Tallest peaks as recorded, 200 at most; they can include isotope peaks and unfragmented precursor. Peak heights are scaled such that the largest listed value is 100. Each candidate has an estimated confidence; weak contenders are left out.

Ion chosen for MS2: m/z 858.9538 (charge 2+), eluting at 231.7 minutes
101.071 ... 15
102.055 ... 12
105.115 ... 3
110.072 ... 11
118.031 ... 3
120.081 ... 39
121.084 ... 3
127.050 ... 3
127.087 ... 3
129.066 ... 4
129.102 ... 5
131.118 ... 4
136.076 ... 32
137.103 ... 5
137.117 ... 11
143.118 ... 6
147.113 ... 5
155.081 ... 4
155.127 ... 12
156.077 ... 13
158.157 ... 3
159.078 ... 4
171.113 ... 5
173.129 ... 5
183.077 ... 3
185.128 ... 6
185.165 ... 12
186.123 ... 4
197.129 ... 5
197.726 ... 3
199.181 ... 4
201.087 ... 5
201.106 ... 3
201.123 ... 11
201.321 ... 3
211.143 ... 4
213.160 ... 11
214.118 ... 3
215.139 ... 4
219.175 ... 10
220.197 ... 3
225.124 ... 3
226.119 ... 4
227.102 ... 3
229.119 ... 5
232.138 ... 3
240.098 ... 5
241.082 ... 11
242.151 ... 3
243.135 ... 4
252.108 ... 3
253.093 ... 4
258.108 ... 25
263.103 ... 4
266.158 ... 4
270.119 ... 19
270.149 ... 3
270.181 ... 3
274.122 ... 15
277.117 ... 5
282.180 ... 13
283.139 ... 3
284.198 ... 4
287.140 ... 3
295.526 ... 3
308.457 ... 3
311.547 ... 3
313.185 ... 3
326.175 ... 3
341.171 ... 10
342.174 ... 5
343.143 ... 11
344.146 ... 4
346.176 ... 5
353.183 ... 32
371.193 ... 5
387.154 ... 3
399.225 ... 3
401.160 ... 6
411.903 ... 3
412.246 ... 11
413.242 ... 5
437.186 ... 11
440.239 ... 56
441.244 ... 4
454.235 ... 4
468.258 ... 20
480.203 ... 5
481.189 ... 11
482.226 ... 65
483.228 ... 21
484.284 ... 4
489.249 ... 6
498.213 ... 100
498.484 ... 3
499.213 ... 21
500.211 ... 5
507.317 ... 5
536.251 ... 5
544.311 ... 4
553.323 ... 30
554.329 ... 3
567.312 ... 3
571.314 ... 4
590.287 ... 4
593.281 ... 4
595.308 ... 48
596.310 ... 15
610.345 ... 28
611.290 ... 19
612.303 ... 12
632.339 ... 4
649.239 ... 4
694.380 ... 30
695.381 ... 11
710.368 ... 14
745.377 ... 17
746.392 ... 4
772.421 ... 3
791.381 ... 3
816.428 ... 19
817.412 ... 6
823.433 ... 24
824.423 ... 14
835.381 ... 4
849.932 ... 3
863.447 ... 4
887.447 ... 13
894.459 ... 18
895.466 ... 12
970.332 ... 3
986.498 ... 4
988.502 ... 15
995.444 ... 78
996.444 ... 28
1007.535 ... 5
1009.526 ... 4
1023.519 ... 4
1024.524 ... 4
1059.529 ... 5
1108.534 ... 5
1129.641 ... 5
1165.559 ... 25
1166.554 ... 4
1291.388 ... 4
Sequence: [-17.0265]-QIQELVEAIVLPMNH, high
Modified residues: cyclisation to pyroglutamate on the N-terminus
Precursor error: +0.8 ppm
Order taken from the database: Q1-I2
Peak assignments: {"498.213": "y4", "482.226": "b4", "595.308": "b5", "353.183": "b3", "694.380": "b6", "823.433": "b7", "499.213": "y4 isotope", "483.228": "b4 isotope", "611.290": "y5", "270.119": "y2", "894.459": "b8", "101.071": "imm. Q", "596.310": "b5 isotope", "710.368": "y6", "156.077": "y1", "895.466": "b8 isotope", "102.055": "imm. E", "343.143": "internal-PMN", "481.189": "y4-NH3", "695.381": "b6 isotope", "110.072": "imm. H", "401.160": "y3", "197.129": "a2", "480.203": "y4-H2O", "413.242": "internal-LVEA", "1007.535": "b9", "371.193": "internal-IQE", "1024.524": "y9 isotope", "1023.519": "y9", "284.198": "internal-AIV", "344.146": "internal-PMN isotope", "253.093": "y2-NH3", "252.108": "y2-H2O", "225.124": "b2", "567.312": "a5"}

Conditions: The sample under study is from Homo sapiens. Conditions of this sample: material: formalin-fixed paraffin-embedded tumor tissue; clinical group: diffuse large B-cell lymphoma; mixed: patient tumor and super-SILAC cell line standard; extract: tryptic peptides, strong anion exchange fractionation. Fragmentation was done with HCD.